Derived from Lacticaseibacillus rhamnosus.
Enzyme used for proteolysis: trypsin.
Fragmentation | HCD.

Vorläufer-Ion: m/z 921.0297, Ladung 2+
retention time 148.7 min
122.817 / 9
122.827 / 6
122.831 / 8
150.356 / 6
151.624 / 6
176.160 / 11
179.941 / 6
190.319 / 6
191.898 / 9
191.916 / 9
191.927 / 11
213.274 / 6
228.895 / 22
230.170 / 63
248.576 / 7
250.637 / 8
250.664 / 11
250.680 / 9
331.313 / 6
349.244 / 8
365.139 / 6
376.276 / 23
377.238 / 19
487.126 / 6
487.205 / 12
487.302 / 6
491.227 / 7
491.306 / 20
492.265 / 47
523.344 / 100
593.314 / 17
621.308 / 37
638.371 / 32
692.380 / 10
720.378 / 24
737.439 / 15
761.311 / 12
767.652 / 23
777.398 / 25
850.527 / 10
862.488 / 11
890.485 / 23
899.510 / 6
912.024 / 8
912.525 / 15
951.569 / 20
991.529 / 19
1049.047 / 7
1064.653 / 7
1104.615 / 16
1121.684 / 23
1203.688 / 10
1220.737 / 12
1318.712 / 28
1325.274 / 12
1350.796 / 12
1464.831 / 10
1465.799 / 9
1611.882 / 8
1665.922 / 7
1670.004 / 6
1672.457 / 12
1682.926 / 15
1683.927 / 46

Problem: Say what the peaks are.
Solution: y1 = 376.276 | y2 = 523.344 | y3 = 638.371 | y4 = 737.439 | y5 = 850.527 | y6 = 951.569 | y7 = 1064.653 | y8 = 1121.684 | y9 = 1220.737 | y11 = 1464.831 | b1 = 377.238 | b2 = 492.265 | b3 = 621.308 | b4 = 720.378 | b5 = 777.398 | b6 = 890.485 | b7 = 991.529 | b8 = 1104.615 | b9 = 1203.688 | b10 = 1318.712 | a1 = 349.244 | a3 = 593.314 | a4 = 692.380 | a6 = 862.488 | precursor-H2O^2+ = 912.024 | cleaved tag = 230.170 | precursor-H2O^2+ isotope = 912.525

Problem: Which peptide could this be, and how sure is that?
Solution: [+229.1629]-FDEVGITLVDFK[+229.1629]
P(correct): 0.99
Could also be: none found

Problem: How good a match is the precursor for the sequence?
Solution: The mass error is +3.3 ppm, as the calculated m/z is 921.0267.

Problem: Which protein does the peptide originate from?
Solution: Phosphoribosylaminoimidazole-succinocarboxamide synthase (purC, A0A0D6UCX2), residues 167 to 178.

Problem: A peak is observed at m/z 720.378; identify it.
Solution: m/z 720.378, ion b4, the first 4 residues (FDEV), charge 1+.

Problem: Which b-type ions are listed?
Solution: b1, b2, b3, b4, b5, b6, b7, b8, b9 and b10.